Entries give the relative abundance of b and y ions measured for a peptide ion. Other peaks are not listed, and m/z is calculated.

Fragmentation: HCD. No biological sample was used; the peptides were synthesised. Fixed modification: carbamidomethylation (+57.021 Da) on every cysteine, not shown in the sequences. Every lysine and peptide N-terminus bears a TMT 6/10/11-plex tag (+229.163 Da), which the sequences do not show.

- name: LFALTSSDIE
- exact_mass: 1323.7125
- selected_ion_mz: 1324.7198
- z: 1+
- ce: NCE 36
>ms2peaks
peak_mz=343.254 intensity=60 id=b(1)
peak_mz=490.323 intensity=72 id=b(2)
peak_mz=561.360 intensity=100 id=b(3)
peak_mz=674.444 intensity=44 id=b(4)
peak_mz=775.492 intensity=20 id=b(5)
peak_mz=862.524 intensity=6 id=b(6)
peak_mz=949.556 intensity=2 id=b(7)
peak_mz=1064.583 intensity=21 id=b(8)
peak_mz=1177.667 intensity=1 id=b(9)

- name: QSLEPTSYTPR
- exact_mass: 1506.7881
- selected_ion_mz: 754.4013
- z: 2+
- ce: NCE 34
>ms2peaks
peak_mz=175.119 intensity=13 id=y(1)
peak_mz=272.172 intensity=28 id=y(2)
peak_mz=358.229 intensity=65 id=b(1)
peak_mz=373.219 intensity=6 id=y(3)
peak_mz=445.261 intensity=32 id=b(2)
peak_mz=536.283 intensity=5 id=y(4)
peak_mz=558.345 intensity=28 id=b(3)
peak_mz=623.315 intensity=6 id=y(5)
peak_mz=687.387 intensity=100 id=b(4)
peak_mz=724.362 intensity=4 id=y(6)
peak_mz=784.440 intensity=2 id=b(5)
peak_mz=821.415 intensity=71 id=y(7)
peak_mz=885.488 intensity=8 id=b(6)
peak_mz=950.458 intensity=13 id=y(8)
peak_mz=972.520 intensity=11 id=b(7)
peak_mz=1063.542 intensity=9 id=y(9)
peak_mz=1135.583 intensity=7 id=b(8)
peak_mz=1150.574 intensity=30 id=y(10)
peak_mz=1236.631 intensity=8 id=b(9)

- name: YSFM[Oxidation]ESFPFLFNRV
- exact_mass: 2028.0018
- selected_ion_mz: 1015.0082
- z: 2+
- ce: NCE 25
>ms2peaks
peak_mz=393.234 intensity=100 id=b(1)
peak_mz=535.299 intensity=33 id=y(4)
peak_mz=627.334 intensity=33 id=b(3)
peak_mz=892.504 intensity=100 id=y(7)
peak_mz=903.412 intensity=67 id=b(5)
peak_mz=956.469 intensity=67 id=b(13)^2
peak_mz=1039.572 intensity=33 id=y(8)
peak_mz=1126.604 intensity=67 id=y(9)
peak_mz=1137.512 intensity=100 id=b(7)
peak_mz=1636.783 intensity=67 id=y(13)

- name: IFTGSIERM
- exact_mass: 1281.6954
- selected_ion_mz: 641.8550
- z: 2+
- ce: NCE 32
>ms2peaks
peak_mz=150.058 intensity=6 id=y(1)
peak_mz=306.159 intensity=24 id=y(2)
peak_mz=343.254 intensity=37 id=b(1)
peak_mz=490.323 intensity=15 id=b(2)
peak_mz=548.286 intensity=3 id=y(4)
peak_mz=567.329 intensity=49 id=b(8)^2
peak_mz=591.370 intensity=9 id=b(3)
peak_mz=648.392 intensity=12 id=b(4)
peak_mz=692.340 intensity=12 id=y(6)
peak_mz=735.424 intensity=42 id=b(5)
peak_mz=793.387 intensity=24 id=y(7)
peak_mz=848.508 intensity=31 id=b(6)
peak_mz=940.456 intensity=100 id=y(8)
peak_mz=977.551 intensity=44 id=b(7)